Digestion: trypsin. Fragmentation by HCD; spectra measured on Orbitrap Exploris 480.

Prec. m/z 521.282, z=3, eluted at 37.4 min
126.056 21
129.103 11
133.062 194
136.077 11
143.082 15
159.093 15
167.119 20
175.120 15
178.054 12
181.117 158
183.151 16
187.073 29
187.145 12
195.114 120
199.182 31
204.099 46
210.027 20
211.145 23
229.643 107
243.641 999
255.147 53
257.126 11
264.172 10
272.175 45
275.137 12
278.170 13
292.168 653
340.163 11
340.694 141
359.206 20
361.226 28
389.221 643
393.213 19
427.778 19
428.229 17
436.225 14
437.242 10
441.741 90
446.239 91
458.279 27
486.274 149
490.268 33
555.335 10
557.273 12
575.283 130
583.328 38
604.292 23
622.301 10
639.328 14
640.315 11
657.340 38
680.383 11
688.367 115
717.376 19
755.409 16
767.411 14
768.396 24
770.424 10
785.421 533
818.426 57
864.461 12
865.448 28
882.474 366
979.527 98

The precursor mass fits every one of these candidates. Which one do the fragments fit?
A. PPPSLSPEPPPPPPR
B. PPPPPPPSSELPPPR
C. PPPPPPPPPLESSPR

C
Matches (b and y ions) = 4 for A, 13 for B and 18 for C.

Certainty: 99%
Ions assigned:
* 167.119 = a(2)
* 175.120 = y(1)
* 183.151 = internal PL-28
* 195.114 = b(2)
* 211.145 = internal PL
* 255.147 = y(2)-17
* 264.172 = a(3)
* 272.175 = y(2)
* 292.168 = b(3)
* 359.206 = y(3)
* 361.226 = a(4)
* 389.221 = b(4)
* 393.213 = y(7)(2+)
* 428.229 = y(4)-18
* 437.242 = internal PPLE
* 441.741 = y(8)(2+)
* 446.239 = y(4)
* 458.279 = a(5)
* 486.274 = b(5)
* 490.268 = y(9)(2+)
* 555.335 = a(6)
* 557.273 = y(5)-18
* 575.283 = y(5)
* 583.328 = b(6)
* 680.383 = b(7)
* 688.367 = y(6)
* 767.411 = y(7)-18
* 768.396 = y(7)-17
* 785.421 = y(7)
* 864.461 = y(8)-18
* 865.448 = y(8)-17
* 882.474 = y(8)
* 979.527 = y(9)